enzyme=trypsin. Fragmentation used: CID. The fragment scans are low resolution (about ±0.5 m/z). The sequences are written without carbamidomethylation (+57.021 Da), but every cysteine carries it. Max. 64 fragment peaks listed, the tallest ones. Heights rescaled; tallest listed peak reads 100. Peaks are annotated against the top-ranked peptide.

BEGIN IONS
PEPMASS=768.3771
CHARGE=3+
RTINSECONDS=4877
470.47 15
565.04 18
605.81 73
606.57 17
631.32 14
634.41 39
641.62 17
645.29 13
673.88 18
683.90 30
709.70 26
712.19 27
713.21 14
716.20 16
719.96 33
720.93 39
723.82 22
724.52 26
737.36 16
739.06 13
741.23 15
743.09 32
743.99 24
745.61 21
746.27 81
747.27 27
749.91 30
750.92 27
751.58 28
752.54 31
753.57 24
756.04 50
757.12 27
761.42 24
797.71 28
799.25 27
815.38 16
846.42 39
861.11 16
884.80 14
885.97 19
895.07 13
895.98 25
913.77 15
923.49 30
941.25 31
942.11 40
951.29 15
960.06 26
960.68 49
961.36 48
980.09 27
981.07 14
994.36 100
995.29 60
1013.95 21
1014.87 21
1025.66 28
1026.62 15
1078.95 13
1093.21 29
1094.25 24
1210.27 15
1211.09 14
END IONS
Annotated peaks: 565.04 -> y5; 712.19 -> y6 +F; 799.25 -> y7 +S; 885.97 -> y8 +S; 1210.27 -> y12; 605.81 -> y12²⁺; 994.36 -> y18²⁺; 719.96 -> b6; 980.09 -> b8 +M[Oxidation]I; 1093.21 -> b9 +L; 645.29 -> b11²⁺ +PV; 673.88 -> b12²⁺ +G; 752.54 -> b14²⁺ +AS; 1078.95 -> b20²⁺; 713.21 -> y6 M+1; 981.07 -> b8 M+1; 1094.25 -> b9 M+1; 1211.09 -> y12 M+1
Likeliest peptide: LAMQEFM[Oxidation]ILPVGASSFSEAMK 0.75; LAM[Oxidation]QEFMILPVGASSFSEAMK 0.10
These differ only in where the modification sits.
Observed mass: 2302.109 Da